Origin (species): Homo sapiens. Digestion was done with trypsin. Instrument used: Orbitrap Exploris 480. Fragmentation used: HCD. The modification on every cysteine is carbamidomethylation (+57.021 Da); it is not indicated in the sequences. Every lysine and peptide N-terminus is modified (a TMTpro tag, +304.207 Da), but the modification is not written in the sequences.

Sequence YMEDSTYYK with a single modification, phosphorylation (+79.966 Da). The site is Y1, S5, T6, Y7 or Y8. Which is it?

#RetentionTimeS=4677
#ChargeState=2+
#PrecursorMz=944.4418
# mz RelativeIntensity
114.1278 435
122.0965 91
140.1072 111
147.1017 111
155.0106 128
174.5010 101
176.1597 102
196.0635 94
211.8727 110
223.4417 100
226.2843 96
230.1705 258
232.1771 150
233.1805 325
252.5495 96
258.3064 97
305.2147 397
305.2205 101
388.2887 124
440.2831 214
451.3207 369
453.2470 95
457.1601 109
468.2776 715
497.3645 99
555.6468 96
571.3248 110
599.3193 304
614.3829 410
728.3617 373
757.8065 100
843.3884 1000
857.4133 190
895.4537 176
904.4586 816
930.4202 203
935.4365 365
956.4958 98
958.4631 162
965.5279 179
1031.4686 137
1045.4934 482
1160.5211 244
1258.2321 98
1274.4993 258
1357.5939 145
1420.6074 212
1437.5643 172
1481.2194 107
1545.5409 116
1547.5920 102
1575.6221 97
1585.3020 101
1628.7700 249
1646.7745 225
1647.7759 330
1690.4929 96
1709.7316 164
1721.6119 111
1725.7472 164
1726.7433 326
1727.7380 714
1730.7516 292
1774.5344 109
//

With the modification on Y7 there is a fit to y(3) at 857.4133 and b(6) at 1031.4686; with it on T6 there is not. Evidence: y(2) at 614.3829 and b(7) at 1274.4993. Fits Y7. Does not fit Y8. Fits Y7, not S5: y(3) at 857.4133, b(5) at 930.4202 and y(4) at 958.4631. With the modification at Y7, the peptide reads YMEDSTY[Phospho]YK.

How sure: confident
Assigned peaks:
- 305.2147: intact tag
- 440.2831: a(1)
- 451.3207: y(1)
- 468.2776: b(1)
- 571.3248: a(2)
- 599.3193: b(2)
- 614.3829: y(2)
- 728.3617: b(3)
- 843.3884: b(4)
- 857.4133: y(3)
- 895.4537: parent-H3PO4^2
- 930.4202: b(5)
- 935.4365: parent-H2O^2
- 958.4631: y(4)
- 1031.4686: b(6)
- 1045.4934: y(5)
- 1160.5211: y(6)
- 1274.4993: b(7)
- 1420.6074: y(8)
- 1437.5643: b(8)